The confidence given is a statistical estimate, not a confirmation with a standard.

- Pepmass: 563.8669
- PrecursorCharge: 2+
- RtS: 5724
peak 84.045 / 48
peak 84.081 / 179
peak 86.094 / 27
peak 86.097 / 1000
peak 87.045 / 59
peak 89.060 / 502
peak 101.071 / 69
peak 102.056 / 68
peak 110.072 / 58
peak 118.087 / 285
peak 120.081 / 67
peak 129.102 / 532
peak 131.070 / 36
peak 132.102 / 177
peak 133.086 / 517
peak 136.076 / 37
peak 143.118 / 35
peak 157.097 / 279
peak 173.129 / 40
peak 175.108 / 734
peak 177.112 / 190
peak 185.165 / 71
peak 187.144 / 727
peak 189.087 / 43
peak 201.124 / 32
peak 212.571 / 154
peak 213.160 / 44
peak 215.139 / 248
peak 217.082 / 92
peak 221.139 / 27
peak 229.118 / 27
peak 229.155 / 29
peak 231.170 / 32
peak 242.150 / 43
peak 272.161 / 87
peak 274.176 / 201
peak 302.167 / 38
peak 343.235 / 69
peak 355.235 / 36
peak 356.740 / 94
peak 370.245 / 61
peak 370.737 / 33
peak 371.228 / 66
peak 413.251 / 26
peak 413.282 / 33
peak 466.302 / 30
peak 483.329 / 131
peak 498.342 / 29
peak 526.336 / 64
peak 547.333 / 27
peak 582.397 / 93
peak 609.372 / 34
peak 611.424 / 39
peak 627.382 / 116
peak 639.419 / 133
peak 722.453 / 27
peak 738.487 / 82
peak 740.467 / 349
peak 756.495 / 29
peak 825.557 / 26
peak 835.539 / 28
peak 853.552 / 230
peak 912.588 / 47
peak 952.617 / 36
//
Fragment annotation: y1 (118.087); y2 (175.108); y3 (274.176); y7 (756.495); y9 (912.588); b2 (215.139); b3 (272.161); b4 (371.228); b6 (627.382); b7 (740.467); b7^2 (370.737); b8 (853.552); b9 (952.617); y2-H2O (157.097); b6-H2O (609.372); b7-H2O (722.453); b8-H2O (835.539); a2 (187.144); a4 (343.235); a8 (825.557); int IV-CO (185.165); int IV (213.160); int QL (242.150); int QLI (355.235); int KQL (370.245); int GVKQ (413.251); int KQLI (483.329); Q-NH3 immonium (84.045); K-NH3 immonium (84.081); L/I immonium (86.097); Q immonium (101.071)
Putative peptide: TLGVKQLIVGV [0.99]
Modifications: none
Calculated monoisotopic mass: 1125.7121 Da
Mass error: +6.3 ppm
Matched intensity: 61%
Bonds covered: 8 of 10
Stretches of unproven order: T1-L2, K5-Q6

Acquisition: Organism(s): Homo sapiens. Sample details: strain: HAP1; material: cultured cells; extract: HLA class I immunopeptides (W6/32 immunoprecipitation). Digestion: none; peptides measured without protease treatment. Acquisition: HCD on Q Exactive HF.